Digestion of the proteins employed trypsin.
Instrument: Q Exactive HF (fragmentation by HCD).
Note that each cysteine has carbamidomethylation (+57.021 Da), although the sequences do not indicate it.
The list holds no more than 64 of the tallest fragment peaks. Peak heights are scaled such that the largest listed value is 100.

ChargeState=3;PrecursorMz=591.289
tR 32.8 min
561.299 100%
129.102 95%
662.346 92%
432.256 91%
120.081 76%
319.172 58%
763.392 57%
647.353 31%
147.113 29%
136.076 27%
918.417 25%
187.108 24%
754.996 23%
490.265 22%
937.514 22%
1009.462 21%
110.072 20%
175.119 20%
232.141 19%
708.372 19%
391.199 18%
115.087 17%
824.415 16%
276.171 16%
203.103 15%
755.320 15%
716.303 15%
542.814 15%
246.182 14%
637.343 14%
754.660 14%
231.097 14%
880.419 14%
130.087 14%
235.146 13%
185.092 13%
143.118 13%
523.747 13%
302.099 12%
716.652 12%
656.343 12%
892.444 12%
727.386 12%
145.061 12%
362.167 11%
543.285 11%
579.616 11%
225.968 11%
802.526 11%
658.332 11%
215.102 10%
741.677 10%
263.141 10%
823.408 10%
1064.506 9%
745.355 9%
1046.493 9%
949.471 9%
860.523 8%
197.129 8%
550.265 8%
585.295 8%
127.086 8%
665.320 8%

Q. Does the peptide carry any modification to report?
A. Yes, it carries deamidation on N7.

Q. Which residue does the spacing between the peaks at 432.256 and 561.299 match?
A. Peak-to-peak difference 129.043; matches glutamate (E), residue mass 129.043.

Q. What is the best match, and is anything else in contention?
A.
#1 FKDVFAN(deam)GETTELSGR, firm

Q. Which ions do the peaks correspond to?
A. 120.081 imm. F, 145.061 int(SG), 175.119 y1, 185.092 int(TT-H2O), 187.108 int(DV-CO), 203.103 int(TT), 215.102 int(DV), 231.097 int(ET), 232.141 y2, 276.171 b2, 302.099 int(N(deam)GE), 319.172 y3, 391.199 b3, 432.256 y4, 490.265 b4, 523.747 y10-H2O++, 543.285 y5-H2O, 561.299 y5, 637.343 b5, 662.346 y6, 708.372 b6, 763.392 y7, 823.408 b7, 880.419 b8, 892.444 y8, 1009.462 b9